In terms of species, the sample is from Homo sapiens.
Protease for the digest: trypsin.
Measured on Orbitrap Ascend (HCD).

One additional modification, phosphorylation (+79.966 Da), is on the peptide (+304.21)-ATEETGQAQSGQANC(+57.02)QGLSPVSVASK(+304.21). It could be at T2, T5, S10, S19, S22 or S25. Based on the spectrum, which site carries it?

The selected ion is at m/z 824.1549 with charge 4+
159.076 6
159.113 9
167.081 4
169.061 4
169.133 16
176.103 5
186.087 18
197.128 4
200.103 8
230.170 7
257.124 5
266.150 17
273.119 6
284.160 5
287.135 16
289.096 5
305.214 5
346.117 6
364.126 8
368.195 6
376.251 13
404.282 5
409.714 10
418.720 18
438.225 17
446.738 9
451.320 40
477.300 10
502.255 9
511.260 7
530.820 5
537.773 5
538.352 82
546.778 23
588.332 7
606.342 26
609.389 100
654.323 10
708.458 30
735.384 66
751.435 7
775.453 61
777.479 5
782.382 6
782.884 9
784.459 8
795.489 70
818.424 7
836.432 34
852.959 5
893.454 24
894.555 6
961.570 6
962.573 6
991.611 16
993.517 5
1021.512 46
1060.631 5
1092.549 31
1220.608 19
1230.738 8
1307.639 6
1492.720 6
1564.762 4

It is S19, and not S22, that fits y5 at 795.489, y6 at 894.555 and y7 at 991.611. On the basis of y2 at 538.352, y3 at 609.389 and y5 at 795.489, the site that fits is S19, not S25. b10 at 1307.639 and b12 at 1492.720 can be matched with the modification on S19, but not with it on S10. (+304.21)-ATEETGQAQSGQANC(+57.02)QGLS(+79.97)PVSVASK(+304.21), modified at S19.

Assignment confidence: 99%
Labelled peaks:
159.076 int. TG
169.133 int. PV-CO
186.087 int. GQ
197.128 int. PV
200.103 int. QA
257.124 int. GQA
266.150 int. PVS-H2O
273.119 int. QSG
284.160 int. PVS
287.135 int. TGQ
289.096 int. C(+57.02)Q
305.214 tag ion
346.117 int. ANC(+57.02)
364.126 int. S(+79.97)PV
376.251 b1
451.320 y1
477.300 b2
530.820 y8-H3PO4++
538.352 y2
588.332 b3-H2O
606.342 b3
609.389 y3
708.458 y4
735.384 b4
777.479 y5-H2O
795.489 y5
818.424 b5-H2O
836.432 b5
893.454 b6
894.555 y6
991.611 y7
993.517 a7
1021.512 b7
1060.631 y8-H3PO4
1092.549 b8
1220.608 b9
1230.738 y10-H3PO4
1307.639 b10
1492.720 b12